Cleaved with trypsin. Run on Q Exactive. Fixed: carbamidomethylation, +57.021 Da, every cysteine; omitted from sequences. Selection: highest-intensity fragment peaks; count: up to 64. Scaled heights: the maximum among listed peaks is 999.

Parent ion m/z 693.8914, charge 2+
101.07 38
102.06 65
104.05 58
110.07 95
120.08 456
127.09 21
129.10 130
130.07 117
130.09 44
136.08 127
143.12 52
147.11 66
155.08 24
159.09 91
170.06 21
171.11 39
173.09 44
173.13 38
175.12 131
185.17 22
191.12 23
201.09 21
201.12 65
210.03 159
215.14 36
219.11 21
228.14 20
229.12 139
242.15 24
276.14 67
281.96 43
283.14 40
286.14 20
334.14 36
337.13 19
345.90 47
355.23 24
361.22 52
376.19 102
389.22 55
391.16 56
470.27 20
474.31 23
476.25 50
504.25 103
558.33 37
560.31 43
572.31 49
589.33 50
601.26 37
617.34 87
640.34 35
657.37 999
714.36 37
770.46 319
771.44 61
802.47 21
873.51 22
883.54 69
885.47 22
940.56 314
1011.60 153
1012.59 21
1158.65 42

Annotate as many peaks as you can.
imm(F) (120.08) | PG-CO internal (127.09) | GL-CO internal (143.12) | PG internal (155.08) | GL internal (171.11) | y1+ (175.12) | FA-CO internal (191.12) | a2+ (201.12) | FA internal (219.11) | b2+ (229.12) | AGL internal (242.15) | FAG internal (276.14) | DFA internal (334.14) | AGLL internal (355.23) | b3+ (376.19) | FAGL internal (389.22) | DFAG internal (391.16) | a5+ (476.25) | b5+ (504.25) | y6+ (560.31) | a6+ (589.33) | b6+ (617.34) | y7-NH3+ (640.34) | y7+ (657.37) | y8+ (770.46) | y9+ (883.54) | y10+ (940.56) | y11+ (1011.60)

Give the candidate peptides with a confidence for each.
LDFAGLLPGLSAGR
Assignment confidence: 0.99

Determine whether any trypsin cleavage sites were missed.
Zero.